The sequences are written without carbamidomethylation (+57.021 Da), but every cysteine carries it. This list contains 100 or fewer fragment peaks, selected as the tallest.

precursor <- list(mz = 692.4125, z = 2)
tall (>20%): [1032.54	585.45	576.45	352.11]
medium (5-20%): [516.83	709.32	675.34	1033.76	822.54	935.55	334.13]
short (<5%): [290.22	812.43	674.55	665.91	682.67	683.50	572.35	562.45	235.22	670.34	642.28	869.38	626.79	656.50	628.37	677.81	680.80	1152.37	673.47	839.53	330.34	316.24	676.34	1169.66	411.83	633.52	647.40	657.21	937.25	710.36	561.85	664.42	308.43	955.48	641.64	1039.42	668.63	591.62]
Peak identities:
b3-H2O: 334.13
b3: 352.11
y10²⁺: 516.83
b5: 562.45
y6: 572.35
y11-H2O²⁺ or b11²⁺: 576.45
y11²⁺: 585.45
b6: 675.34
b6 iso1: 676.34
y7: 709.32
y7 iso1: 710.36
b7: 812.43
y8: 822.54
y9: 935.55
y10: 1032.54
Likeliest peptide: TLHPLIHGGLLGR
P(correct): 0.99
Molecular formula: C63H106N20O15
Calculated monoisotopic mass: 1382.8147 Da
Explained intensity: 80%
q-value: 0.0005
Measured neutral mass: 1382.810 Da
Order taken from the database: T1-L2, G8-R13

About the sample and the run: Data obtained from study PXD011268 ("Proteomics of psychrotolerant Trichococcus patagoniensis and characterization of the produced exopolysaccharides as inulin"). Organism(s): Trichococcus patagoniensis. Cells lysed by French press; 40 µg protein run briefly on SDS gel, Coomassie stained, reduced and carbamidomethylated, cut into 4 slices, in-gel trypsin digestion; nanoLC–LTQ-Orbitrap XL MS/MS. The sample: strain: DSM 18806T; material: cells; treatment: growth at 30 °C; extract: French press lysate, in-gel tryptic digest; fraction: gel slice b. Proteins were digested with trypsin. These are CID spectra. Expect fragment mass errors of up to 0.5 m/z.